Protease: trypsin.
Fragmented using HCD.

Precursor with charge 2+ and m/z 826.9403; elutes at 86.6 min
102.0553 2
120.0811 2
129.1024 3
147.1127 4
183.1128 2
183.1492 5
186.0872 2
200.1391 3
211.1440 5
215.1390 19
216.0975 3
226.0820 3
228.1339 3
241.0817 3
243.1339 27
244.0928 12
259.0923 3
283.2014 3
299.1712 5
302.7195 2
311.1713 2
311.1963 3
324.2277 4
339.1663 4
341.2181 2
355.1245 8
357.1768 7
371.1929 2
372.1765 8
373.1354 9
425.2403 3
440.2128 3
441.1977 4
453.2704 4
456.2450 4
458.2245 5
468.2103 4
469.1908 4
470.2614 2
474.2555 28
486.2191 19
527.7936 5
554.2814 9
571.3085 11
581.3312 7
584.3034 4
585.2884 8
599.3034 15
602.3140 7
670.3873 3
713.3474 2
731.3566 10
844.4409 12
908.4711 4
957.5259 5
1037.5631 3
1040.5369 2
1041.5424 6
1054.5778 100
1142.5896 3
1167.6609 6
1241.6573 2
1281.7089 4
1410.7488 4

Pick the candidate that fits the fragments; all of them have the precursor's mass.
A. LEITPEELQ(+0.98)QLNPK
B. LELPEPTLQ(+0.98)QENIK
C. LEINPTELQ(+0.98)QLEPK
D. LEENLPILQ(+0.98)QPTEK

D; LEENLPILQ(+0.98)QPTEK. Matched b and y ion counts: 3 for A, 4 for B, 4 for C and 15 for D.

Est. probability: 0.99
Assigned peaks:
ion	m/z
y9	1054.5778
y4	474.2555
b2	243.1339
b4	486.2191
a2	215.1390
b5	599.3034
internal EN	244.0928
y7	844.4409
a5	571.3085
y6	731.3566
internal EEN	373.1354
internal EEN-H2O	355.1245
b3	372.1765
y5-NH3	585.2884
internal PILQ(+0.98)Q	581.3312
y5	602.3140
internal ENL	357.1768
y10	1167.6609
a4	458.2245
y8	957.5259
internal LP	211.1440
internal LP-CO	183.1492
y9^2+	527.7936
internal PILQ(+0.98)	453.2704
y5-H2O	584.3034
y11	1281.7089
y12	1410.7488
y1	147.1127
y4-H2O	456.2450
internal ENL-H2O	339.1663
internal LPI	324.2277
b4-NH3	469.1908
b4-H2O	468.2103
internal EN-H2O	226.0820
internal EN-CO	216.0975
internal EE	259.0923
internal NL-CO	200.1391
internal NL	228.1339
y1-H2O	129.1024
internal EE-H2O	241.0817
y8-H2O^2+	470.2614
imm E	102.0553
internal LQ(+0.98)Q	371.1929
y6-H2O	713.3474